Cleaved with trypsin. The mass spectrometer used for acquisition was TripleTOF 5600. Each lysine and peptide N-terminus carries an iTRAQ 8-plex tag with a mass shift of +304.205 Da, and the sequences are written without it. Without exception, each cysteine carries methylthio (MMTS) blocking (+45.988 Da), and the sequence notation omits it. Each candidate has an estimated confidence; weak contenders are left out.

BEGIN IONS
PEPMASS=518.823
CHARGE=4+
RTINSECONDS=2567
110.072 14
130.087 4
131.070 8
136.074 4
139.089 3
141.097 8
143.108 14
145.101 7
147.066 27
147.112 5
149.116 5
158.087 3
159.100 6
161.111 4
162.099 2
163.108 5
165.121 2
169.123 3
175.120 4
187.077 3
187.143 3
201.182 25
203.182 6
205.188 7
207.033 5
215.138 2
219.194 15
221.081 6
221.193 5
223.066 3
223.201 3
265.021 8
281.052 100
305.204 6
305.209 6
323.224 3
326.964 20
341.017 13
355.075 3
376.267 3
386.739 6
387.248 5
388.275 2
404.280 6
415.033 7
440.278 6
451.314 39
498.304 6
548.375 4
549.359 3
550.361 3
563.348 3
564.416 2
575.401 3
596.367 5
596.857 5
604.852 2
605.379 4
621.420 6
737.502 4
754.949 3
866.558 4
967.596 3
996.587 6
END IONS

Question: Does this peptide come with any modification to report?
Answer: No reportable modification.

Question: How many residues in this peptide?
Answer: Peptide length = 10 residues.

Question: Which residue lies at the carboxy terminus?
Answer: Lysine, i.e. K.

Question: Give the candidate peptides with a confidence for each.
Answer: KEELTLEGIK
Confidence: 0.99

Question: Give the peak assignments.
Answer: {"451.314": "y1", "498.304": "b3++", "596.367": "b5-H2O++", "596.857": "b5-NH3++", "605.379": "b5++", "621.420": "y3", "737.502": "b1", "754.949": "b8++", "866.558": "b2", "967.596": "a3"}

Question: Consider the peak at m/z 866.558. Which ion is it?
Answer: The ion observed at m/z 866.558 is b2. It represents the first 2 residues (KE), charge 1+.